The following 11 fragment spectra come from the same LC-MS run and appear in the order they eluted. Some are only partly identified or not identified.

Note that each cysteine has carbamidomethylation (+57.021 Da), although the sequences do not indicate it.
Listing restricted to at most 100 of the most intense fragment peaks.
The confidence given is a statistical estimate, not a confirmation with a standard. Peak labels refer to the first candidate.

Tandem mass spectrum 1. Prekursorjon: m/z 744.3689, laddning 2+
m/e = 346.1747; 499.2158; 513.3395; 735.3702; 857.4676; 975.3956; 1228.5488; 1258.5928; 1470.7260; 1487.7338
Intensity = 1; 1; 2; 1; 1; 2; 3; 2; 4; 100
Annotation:
mz,ion
513.3395,y(5)
857.4676,y(8)
1258.5928,y(12)
975.3956,b(9)
1228.5488,b(12)
499.2158,b(5)-NH3
735.3702,precursor-H2O^2
1487.7338,precursor
Best candidate: TKDGNDETNPGVLK (highly likely)
Monoisotopic mass: 1486.7264 Da
Observed mass: 1486.723 Da

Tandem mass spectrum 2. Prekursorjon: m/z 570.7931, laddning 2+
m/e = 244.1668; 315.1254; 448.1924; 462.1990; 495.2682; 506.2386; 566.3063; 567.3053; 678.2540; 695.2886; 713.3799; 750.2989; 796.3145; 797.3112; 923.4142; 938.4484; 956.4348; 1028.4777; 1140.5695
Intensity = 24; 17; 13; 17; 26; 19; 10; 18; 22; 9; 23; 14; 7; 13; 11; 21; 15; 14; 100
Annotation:
mz,ion
244.1668,y(2)
495.2682,y(4)
566.3063,y(5)
713.3799,y(6)
938.4484,y(8)-H2O
462.1990,int AENF
Best candidate: IAENFAHNPK (highly likely)
Monoisotopic mass: 1139.5724 Da
Observed mass: 1139.572 Da

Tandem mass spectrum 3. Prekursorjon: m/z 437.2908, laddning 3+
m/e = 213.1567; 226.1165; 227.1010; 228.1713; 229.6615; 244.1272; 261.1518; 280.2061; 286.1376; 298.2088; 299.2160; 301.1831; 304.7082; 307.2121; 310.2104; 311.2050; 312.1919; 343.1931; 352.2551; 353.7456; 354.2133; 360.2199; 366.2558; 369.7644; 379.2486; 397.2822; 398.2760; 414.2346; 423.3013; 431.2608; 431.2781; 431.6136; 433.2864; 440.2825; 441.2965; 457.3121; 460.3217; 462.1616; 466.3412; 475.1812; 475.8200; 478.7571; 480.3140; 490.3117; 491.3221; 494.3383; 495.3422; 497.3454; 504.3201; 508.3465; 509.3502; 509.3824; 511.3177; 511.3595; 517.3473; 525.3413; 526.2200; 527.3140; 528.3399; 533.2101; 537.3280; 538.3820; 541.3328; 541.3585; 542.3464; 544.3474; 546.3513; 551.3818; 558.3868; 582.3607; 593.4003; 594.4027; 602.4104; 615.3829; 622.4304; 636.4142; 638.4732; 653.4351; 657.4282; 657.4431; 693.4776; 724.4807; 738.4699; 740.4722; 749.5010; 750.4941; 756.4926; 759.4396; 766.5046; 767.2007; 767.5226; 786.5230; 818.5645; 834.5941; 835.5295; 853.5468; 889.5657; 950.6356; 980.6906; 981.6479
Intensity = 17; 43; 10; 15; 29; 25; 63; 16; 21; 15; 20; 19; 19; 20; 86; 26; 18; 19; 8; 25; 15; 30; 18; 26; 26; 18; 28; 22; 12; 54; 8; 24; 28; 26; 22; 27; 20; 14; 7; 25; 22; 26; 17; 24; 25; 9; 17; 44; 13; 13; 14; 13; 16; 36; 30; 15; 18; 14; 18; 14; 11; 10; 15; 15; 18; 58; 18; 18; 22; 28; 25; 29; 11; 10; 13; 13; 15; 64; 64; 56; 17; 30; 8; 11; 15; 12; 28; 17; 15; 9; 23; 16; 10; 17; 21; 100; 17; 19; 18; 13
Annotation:
mz,ion
261.1518,y(2)
360.2199,y(3)
431.2608,y(4)
544.3474,y(5)
657.4282,y(6)
756.4926,y(7)
853.5468,y(8)
981.6479,y(9)
491.3221,y(9)^2
228.1713,b(2)
457.3121,b(4)
653.4351,b(6)
766.5046,b(7)
950.6356,b(9)
475.8200,b(9)^2
244.1272,y(2)-NH3
343.1931,y(3)-NH3
414.2346,y(4)-NH3
527.3140,y(5)-NH3
311.2050,b(3)-H2O
312.1919,b(3)-NH3
440.2825,b(4)-NH3
636.4142,b(6)-NH3
749.5010,b(7)-NH3
431.6136,precursor-NH3^3
298.2088,int LLA
310.2104,int PVL
397.2822,int VLLA
593.4003,int PVLLAV
Best candidate: KVTKPVLLAVNK (almost certain)
Monoisotopic mass: 1308.8493 Da
Observed mass: 1308.851 Da

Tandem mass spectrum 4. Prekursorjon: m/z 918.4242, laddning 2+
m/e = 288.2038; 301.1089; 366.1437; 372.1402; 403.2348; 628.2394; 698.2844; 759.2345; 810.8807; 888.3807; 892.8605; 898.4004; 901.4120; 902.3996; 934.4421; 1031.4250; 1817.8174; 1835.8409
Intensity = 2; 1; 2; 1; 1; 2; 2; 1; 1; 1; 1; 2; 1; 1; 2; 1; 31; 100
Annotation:
mz,ion
288.2038,y(2)
403.2348,y(3)
934.4421,y(8)
810.8807,y(14)^2
902.3996,b(8)
1031.4250,b(9)
628.2394,b(5)-NH3
698.2844,b(6)-H2O
1835.8409,precursor
Best candidate: QSYHEASVEVESSDIR (highly likely)
Monoisotopic mass: 1834.8333 Da
Observed mass: 1834.834 Da

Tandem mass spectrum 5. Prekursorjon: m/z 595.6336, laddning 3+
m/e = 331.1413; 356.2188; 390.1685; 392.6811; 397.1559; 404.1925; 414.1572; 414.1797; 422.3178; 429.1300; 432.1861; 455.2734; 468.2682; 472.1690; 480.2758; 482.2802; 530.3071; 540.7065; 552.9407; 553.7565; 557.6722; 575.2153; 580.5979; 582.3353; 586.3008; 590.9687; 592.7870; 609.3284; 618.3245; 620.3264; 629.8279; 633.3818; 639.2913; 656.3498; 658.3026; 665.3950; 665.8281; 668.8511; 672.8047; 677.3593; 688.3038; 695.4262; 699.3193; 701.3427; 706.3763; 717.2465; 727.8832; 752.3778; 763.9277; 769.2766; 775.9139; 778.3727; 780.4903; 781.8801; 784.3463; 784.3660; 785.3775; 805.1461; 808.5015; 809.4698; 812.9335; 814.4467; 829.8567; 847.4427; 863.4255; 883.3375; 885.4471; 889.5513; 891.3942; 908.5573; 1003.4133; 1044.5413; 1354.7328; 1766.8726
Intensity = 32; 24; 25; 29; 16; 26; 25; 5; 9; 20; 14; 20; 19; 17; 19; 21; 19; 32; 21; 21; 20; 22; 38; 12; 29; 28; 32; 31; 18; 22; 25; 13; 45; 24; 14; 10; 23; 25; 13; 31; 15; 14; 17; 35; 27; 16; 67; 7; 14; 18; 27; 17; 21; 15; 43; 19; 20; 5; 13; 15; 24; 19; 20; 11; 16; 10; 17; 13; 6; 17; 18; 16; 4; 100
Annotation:
mz,ion
480.2758,y(4)
609.3284,y(5)
677.3593,y(11)^2
727.8832,y(12)^2
812.9335,y(14)^2
331.1413,b(3)
432.1861,b(4)
620.3264,y(10)-NH3^2
668.8511,y(11)-NH3^2
775.9139,y(13)-NH3^2
414.1797,b(4)-H2O
639.2913,b(6)-H2O
Best candidate: CGLTPQYKDLEAVYK (highly likely)
Monoisotopic mass: 1783.8815 Da
Observed mass: 1783.879 Da

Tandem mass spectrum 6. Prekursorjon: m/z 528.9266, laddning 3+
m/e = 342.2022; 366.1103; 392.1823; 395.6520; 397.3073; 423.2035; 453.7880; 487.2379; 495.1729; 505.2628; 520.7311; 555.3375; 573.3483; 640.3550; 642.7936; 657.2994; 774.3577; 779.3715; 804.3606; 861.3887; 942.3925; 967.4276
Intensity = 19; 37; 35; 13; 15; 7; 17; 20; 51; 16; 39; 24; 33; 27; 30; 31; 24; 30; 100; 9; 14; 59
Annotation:
mz,ion
657.2994,y(6)
804.3606,y(7)
967.4276,y(8)
392.1823,b(3)
505.2628,b(4)
342.2022,int DLI
Best candidate: IYDLIYFDGNHSK (highly likely)
Monoisotopic mass: 1583.7620 Da
Observed mass: 1583.758 Da

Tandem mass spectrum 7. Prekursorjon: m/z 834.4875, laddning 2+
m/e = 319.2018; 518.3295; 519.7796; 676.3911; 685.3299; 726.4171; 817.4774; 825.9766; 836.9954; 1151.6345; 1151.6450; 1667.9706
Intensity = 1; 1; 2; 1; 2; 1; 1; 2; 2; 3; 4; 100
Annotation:
mz,ion
319.2018,y(3)
519.7796,b(10)^2
1151.6450,b(11)
825.9766,precursor-NH3^2
1667.9706,precursor
Best candidate: SVGIRPLEDAIVVTAK (about even)
Observed mass: 1666.960 Da

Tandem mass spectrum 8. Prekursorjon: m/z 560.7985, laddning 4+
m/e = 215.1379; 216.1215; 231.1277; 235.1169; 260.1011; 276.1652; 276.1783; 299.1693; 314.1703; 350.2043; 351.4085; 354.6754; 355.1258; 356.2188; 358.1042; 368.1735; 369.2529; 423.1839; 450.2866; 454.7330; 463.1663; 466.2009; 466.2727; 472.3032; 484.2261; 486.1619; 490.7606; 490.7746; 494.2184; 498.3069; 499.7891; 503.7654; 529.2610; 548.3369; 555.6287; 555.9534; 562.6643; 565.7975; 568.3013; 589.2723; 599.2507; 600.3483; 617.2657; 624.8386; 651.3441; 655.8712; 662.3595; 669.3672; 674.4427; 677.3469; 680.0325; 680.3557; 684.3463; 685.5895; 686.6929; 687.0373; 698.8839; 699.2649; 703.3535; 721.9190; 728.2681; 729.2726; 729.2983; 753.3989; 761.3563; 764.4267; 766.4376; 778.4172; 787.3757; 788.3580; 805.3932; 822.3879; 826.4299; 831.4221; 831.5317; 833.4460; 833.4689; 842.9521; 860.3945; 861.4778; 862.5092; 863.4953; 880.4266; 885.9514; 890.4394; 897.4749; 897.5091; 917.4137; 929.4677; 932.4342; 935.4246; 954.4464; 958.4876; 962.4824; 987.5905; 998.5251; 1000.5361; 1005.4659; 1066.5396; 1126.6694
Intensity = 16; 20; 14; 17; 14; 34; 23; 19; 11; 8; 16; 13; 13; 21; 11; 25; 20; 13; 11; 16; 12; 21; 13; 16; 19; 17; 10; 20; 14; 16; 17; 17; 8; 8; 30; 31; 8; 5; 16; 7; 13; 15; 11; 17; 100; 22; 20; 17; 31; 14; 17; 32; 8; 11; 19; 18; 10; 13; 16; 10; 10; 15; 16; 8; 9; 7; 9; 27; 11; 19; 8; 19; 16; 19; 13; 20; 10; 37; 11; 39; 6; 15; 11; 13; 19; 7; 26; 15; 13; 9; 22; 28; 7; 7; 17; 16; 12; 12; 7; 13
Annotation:
mz,ion
276.1652,y(2)
651.3441,y(5)
764.4267,y(6)
861.4778,y(7)
998.5251,y(8)
655.8712,y(11)^2
314.1703,b(3)
490.7606,y(8)-H2O^2
Best candidate: ALEIMQDEIAKHPLFIDTR (highly likely)
Monoisotopic mass: 2239.1671 Da
Observed mass: 2239.165 Da

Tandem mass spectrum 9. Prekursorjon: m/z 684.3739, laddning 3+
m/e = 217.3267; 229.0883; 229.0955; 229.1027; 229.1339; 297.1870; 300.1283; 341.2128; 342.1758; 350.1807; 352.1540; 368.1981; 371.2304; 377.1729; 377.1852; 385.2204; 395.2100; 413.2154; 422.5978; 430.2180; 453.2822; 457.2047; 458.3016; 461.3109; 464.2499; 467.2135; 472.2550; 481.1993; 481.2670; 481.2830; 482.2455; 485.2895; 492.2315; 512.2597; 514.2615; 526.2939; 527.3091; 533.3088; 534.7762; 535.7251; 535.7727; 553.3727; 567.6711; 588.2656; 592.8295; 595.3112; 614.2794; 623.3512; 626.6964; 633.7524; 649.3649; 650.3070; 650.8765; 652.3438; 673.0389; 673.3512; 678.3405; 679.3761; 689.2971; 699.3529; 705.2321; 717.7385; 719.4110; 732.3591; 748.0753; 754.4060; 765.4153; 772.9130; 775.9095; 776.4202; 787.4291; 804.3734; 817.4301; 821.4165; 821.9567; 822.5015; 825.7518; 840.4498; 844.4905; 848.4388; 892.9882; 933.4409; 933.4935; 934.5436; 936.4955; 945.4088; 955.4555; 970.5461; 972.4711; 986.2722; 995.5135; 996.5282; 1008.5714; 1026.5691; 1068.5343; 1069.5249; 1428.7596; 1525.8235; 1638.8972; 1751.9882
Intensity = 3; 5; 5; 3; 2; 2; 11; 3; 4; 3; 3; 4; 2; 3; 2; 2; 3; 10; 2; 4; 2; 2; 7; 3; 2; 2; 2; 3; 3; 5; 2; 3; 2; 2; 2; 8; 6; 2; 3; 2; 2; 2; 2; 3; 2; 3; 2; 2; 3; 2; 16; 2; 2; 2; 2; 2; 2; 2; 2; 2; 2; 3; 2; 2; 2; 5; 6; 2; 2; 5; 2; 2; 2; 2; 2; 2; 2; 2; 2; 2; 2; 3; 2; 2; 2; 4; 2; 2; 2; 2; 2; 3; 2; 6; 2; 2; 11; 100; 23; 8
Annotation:
mz,ion
458.3016,y(4)
1026.5691,y(9)
592.8295,y(11)^2
649.3649,y(12)^2
1428.7596,y(13)
1525.8235,y(14)
1638.8972,y(15)
1751.9882,y(16)
300.1283,b(3)
413.2154,b(4)
526.2939,b(5)
623.3512,b(6)
754.4060,b(7)
553.3727,y(5)-H2O
1008.5714,y(9)-H2O
395.2100,b(4)-H2O
936.4955,b(9)-H2O
732.3591,b(14)-NH3^2
385.2204,a(4)
229.0955,int NN
229.1027,int PM
342.1758,int NNL
512.2597,int FHNI
Best candidate: ANNLIPMLSAGFHNIPLTK (highly likely)
Monoisotopic mass: 2050.1034 Da
Observed mass: 2050.100 Da

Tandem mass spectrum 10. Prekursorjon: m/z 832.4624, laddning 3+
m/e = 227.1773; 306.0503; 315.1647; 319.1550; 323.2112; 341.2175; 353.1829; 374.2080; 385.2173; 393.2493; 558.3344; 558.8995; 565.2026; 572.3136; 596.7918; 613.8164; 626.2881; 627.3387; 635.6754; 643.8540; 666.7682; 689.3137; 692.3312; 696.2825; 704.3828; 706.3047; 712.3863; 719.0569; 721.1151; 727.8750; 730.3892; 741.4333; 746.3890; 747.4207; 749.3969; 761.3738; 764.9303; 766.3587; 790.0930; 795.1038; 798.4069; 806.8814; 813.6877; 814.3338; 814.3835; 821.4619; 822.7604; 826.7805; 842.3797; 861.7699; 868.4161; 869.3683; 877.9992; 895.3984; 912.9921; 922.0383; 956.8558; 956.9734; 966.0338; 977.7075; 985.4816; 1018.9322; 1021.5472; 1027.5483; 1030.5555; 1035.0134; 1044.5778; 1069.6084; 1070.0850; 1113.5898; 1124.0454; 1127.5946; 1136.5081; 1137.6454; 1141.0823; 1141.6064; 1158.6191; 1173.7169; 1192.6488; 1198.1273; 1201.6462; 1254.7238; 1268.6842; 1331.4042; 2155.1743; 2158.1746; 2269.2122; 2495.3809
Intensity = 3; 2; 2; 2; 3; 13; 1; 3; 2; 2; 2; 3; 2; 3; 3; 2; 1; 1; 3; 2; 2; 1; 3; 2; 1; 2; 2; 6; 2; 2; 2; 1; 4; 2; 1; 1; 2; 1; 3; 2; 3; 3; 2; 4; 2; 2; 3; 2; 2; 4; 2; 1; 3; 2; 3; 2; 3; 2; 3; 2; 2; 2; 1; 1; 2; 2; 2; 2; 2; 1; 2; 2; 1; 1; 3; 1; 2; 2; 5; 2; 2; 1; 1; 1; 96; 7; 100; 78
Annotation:
mz,ion
319.1550,y(3)
1044.5778,y(9)
1158.6191,y(10)
643.8540,y(11)^2
764.9303,y(13)^2
821.4619,y(14)^2
877.9992,y(15)^2
2155.1743,y(19)
719.0569,y(19)^3
2269.2122,y(20)
227.1773,b(2)
341.2175,b(3)
1027.5483,y(9)-NH3
1141.6064,y(10)-NH3
1268.6842,y(11)-H2O
912.9921,y(16)-NH3^2
323.2112,b(3)-H2O
1192.6488,b(11)-NH3
1030.5555,b(18)-H2O^2
826.7805,precursor-NH3^3
2495.3809,precursor
627.3387,int PESSLI
Best candidate: ILNPESSLILEKNDILWVVGDK (highly likely)
Monoisotopic mass: 2494.3683 Da
Observed mass: 2494.365 Da

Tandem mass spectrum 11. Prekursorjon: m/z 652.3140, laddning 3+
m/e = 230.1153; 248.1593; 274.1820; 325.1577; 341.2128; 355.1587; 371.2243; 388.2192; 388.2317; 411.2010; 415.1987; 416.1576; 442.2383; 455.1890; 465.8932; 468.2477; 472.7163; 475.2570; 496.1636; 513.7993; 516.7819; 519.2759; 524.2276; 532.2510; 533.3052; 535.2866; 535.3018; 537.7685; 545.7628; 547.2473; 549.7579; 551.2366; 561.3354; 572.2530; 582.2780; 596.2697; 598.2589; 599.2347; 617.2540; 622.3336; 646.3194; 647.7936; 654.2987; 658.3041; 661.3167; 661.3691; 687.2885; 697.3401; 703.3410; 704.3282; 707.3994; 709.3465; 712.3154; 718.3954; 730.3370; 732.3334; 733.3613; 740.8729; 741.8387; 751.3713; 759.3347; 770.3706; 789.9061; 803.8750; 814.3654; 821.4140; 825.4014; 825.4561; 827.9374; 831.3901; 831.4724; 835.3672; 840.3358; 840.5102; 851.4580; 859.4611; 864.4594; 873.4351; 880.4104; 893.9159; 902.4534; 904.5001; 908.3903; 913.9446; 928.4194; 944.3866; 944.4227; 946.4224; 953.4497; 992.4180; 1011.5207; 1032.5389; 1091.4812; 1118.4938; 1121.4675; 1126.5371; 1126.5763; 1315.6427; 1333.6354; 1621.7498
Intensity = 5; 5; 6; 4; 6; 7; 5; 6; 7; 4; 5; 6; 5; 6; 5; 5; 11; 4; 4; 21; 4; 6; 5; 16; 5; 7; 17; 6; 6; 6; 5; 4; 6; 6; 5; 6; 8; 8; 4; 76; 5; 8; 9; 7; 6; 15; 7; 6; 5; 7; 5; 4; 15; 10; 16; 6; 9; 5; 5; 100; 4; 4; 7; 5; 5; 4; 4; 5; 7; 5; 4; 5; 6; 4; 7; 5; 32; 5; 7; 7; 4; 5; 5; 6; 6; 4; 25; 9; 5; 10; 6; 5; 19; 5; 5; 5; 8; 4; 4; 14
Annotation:
mz,ion
274.1820,y(2)
388.2317,y(3)
535.3018,y(4)
622.3336,y(5)
751.3713,y(6)
864.4594,y(7)
1011.5207,y(8)
1126.5371,y(9)
730.3370,b(6)
415.1987,b(7)^2
944.4227,b(8)
472.7163,b(8)^2
1091.4812,b(9)
1333.6354,b(11)
733.3613,y(6)-H2O
355.1587,b(3)-H2O
599.2347,b(5)-H2O
712.3154,b(6)-H2O
658.3041,b(11)-H2O^2
646.3194,precursor-H2O^3
475.2570,int LVDF
Best candidate: EKDDELVDFLESFNVR (almost certain)
Monoisotopic mass: 1953.9320 Da
Observed mass: 1953.920 Da

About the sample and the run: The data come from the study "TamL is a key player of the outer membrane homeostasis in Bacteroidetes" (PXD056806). The sample material stems from Flavobacterium johnsoniae. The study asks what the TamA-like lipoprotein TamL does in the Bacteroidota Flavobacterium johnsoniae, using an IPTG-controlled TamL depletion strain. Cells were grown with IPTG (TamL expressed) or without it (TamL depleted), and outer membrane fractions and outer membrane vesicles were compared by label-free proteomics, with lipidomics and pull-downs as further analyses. Sample details: medium: CYE medium. Protein cleavage by trypsin. Acquisition was done on timsTOF Pro.